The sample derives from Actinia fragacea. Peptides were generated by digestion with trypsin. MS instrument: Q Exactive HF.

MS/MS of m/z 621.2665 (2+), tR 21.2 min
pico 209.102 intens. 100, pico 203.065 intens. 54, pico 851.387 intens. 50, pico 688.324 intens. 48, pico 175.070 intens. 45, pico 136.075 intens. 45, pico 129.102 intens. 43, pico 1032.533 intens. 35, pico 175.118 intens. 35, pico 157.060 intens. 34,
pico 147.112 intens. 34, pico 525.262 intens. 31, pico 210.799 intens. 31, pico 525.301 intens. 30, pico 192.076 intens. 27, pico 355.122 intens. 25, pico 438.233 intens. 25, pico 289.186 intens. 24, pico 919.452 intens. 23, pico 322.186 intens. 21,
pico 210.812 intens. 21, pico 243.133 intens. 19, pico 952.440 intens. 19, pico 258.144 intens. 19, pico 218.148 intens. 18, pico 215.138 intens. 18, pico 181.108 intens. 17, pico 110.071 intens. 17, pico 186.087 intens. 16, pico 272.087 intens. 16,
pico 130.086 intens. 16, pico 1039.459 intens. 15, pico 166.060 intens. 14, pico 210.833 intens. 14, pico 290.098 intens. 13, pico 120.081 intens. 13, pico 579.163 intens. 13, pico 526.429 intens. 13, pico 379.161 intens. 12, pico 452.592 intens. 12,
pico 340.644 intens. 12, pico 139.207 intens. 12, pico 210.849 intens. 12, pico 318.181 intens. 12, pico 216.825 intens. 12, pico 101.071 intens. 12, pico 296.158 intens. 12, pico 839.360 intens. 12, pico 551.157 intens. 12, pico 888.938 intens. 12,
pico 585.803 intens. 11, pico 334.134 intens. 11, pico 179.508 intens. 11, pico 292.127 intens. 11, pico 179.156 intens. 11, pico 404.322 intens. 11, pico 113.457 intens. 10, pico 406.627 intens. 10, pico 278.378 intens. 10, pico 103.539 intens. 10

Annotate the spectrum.
147.112: y1; 438.233: y3; 525.262: y4; 688.324: y5; 851.387: y6; 952.440: y7; 1039.459: y8; 203.065: b2; 290.098: b3; 129.102: y1-H2O; 130.086: y1-NH3; 258.144: y2-NH3; 272.087: b3-H2O; 175.070: a2; 379.161: int(SYQ); 101.071: imm Q; 136.075: imm Y

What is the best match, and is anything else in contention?
SDSTYYSYQK - strong